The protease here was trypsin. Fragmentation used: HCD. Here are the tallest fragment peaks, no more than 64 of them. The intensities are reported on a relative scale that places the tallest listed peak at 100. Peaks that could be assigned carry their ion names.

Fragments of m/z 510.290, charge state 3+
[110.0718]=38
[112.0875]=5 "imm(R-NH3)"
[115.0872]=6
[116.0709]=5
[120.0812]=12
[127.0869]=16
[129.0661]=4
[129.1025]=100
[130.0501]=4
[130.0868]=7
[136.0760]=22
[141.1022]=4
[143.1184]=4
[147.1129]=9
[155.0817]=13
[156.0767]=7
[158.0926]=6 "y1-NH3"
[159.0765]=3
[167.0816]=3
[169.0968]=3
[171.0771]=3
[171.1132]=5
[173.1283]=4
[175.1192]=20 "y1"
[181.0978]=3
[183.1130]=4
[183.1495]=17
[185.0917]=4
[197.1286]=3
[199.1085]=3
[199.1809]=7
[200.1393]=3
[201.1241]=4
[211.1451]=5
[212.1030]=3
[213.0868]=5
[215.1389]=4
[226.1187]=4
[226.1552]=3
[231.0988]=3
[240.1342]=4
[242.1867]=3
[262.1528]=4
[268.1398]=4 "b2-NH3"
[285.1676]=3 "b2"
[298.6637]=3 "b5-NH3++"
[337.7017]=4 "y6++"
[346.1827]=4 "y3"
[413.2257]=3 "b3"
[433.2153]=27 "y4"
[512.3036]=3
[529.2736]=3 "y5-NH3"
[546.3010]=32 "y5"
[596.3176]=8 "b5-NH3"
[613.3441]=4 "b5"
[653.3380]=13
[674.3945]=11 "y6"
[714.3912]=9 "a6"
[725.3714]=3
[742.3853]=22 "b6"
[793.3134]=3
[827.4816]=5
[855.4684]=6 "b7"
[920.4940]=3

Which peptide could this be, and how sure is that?
QRQVTELKLSGNR 0.99

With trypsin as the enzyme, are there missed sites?
2 found, after R2 and K8.

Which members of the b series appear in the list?
b2, b3, b5, b6 and b7.

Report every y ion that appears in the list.
y1, y3, y4, y5 and y6.